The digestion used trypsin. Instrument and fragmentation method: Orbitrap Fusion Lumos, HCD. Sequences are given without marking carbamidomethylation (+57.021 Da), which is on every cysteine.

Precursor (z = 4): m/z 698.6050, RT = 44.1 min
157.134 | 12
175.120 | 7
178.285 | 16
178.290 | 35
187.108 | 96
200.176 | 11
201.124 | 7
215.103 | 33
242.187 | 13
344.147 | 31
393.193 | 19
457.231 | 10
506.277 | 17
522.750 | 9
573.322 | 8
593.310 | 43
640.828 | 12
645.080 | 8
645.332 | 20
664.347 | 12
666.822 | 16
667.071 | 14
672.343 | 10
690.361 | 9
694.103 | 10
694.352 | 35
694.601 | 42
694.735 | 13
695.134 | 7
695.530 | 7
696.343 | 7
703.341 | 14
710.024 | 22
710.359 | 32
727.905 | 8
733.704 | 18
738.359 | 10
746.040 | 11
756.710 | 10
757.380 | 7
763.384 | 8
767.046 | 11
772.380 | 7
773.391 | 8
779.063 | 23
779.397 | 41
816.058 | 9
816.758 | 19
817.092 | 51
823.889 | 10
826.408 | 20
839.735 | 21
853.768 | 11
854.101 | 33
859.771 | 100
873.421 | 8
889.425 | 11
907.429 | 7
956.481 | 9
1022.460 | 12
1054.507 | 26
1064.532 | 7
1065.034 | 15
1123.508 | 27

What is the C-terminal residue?
Arginine (R).

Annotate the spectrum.
175.120 → y(1) +R
393.193 → y(3) +SM
506.277 → y(4) +I
593.310 → y(5) +S
664.347 → y(6) +A
907.429 → y(8) +EN
1022.460 → y(9) +D
1123.508 → y(10) +T
823.889 → y(14)++
873.421 → y(15)++ +V
1054.507 → y(18)++ +PQH
703.341 → y(18)+++
746.040 → y(19)+++ +K
779.063 → y(20)+++ +V
816.758 → y(21)+++ +I
859.771 → y(22)+++ +E
645.080 → y(22)++++
215.103 → b(2) +DV
344.147 → b(3) +E
457.231 → b(4) +I
573.322 → b(10)++
1064.532 → b(18)++
710.024 → b(18)+++
733.704 → b(19)+++ +A
889.425 → y(8)-H2O
187.108 → a(2)
694.103 → p-H2O++++
694.352 → p-NH3++++
201.124 → int(SI)
645.332 → y(22)++++ isotope
694.601 → p-NH3++++ isotope
710.359 → b(18)+++ isotope
779.397 → y(20)+++ isotope
817.092 → y(21)+++ isotope
1065.034 → b(18)++ isotope

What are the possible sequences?
DVEIVKPQHVICHLTDENASISMR
Estimated probability: 99%
Alternatives: none found